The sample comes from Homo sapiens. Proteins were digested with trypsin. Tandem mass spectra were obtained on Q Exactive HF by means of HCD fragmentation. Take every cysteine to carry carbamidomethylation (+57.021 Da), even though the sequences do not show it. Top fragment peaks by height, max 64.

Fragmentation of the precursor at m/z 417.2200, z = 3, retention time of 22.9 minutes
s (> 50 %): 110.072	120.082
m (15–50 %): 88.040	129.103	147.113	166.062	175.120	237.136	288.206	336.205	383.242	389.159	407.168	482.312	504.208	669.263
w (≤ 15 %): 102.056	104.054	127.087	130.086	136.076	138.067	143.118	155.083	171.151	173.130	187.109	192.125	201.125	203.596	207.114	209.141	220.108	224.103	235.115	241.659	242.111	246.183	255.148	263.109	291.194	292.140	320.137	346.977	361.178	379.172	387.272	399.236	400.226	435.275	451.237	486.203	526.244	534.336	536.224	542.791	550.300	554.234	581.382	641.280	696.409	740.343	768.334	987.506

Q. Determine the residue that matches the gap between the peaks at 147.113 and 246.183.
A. Peak-to-peak difference 99.070; matches valine (V), residue mass 99.068.

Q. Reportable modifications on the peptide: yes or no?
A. Yes. Modification(s): formylation on the N-terminus.

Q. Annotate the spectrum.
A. 147.11 (y1); 246.18 (y2); 383.24 (y3); 192.13 (y3^2); 482.31 (y4); 241.66 (y4^2); 581.38 (y5); 291.19 (y5^2); 696.41 (y6); 542.79 (y10^2); 166.06 (b1); 263.11 (b2); 320.14 (b3); 407.17 (b4); 554.23 (b5); 669.26 (b6); 768.33 (b7); 129.10 (y1-H2O); 130.09 (y1-NH3); 389.16 (b4-H2O); 536.22 (b5-H2O); 138.07 (a1); 235.12 (a2); 292.14 (a3); 379.17 (a4); 526.24 (a5); 740.34 (a7); 127.09 (PG-CO internal); 155.08 (PG internal); 209.14 (VH-CO internal); 237.14 (VH internal); 336.21 (VVH internal); 435.28 (VVHV internal); 504.21 (PGSFD internal); 88.04 (D immonium); 110.07 (H immonium); 120.08 (F immonium)

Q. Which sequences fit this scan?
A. [+27.9949]-HPGSFDVVHVK 90%

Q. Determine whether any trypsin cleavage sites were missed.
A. No missed cleavages.

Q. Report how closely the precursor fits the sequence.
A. m/z (calc) = 417.2157; error = +10.4 ppm.